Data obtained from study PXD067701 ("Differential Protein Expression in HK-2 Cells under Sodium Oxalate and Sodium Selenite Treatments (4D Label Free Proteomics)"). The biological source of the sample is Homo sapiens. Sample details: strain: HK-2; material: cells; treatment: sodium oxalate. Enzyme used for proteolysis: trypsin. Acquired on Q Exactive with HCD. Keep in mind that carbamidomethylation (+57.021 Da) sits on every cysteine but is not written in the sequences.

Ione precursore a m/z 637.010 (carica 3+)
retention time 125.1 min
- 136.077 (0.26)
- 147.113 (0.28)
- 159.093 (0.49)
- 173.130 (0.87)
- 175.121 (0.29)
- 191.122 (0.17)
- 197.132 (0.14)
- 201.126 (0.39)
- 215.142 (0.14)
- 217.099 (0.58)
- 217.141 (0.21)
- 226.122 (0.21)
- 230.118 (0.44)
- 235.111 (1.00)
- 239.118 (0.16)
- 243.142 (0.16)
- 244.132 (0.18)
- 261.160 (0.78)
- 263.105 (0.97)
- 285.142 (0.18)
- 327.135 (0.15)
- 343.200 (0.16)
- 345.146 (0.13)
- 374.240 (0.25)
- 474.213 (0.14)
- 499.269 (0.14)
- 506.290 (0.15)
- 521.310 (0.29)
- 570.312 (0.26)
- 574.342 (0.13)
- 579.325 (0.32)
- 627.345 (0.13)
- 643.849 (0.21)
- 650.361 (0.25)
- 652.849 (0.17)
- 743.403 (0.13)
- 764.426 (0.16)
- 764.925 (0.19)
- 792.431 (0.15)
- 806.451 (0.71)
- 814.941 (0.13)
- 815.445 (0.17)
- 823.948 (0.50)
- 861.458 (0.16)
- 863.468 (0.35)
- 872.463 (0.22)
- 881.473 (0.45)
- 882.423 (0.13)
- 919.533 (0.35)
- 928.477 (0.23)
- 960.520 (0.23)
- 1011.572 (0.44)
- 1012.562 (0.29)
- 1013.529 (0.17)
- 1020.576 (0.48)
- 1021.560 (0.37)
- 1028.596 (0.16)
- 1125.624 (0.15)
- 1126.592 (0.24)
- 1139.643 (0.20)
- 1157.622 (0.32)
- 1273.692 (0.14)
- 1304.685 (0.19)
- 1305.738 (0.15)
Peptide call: FDTQLFHTIGVEFLNK - 99%
Modified residues: none; Chemical formula: C90H133N21O25; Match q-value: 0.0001
Peak assignments: 147.113 = y1 | 235.111 = a2 | 244.132 = y2-NH3 | 261.160 = y2 | 263.105 = b2 | 343.200 = internal TQL | 374.240 = y3 | 499.269 = internal LFHT | 521.310 = y4 | 570.312 = y10-H2O++ | 579.325 = y10++ | 643.849 = y11-H2O++ | 650.361 = y5 | 652.849 = y11++ | 764.426 = y13-H2O++ | 764.925 = y13-NH3++ | 806.451 = y7 | 814.941 = y14-H2O++ | 815.445 = y14-NH3++ | 823.948 = y14++ | 872.463 = y15-H2O++ | 881.473 = y15++ | 919.533 = y8 | 1020.576 = y9 | 1139.643 = y10-H2O | 1157.622 = y10 | 1304.685 = y11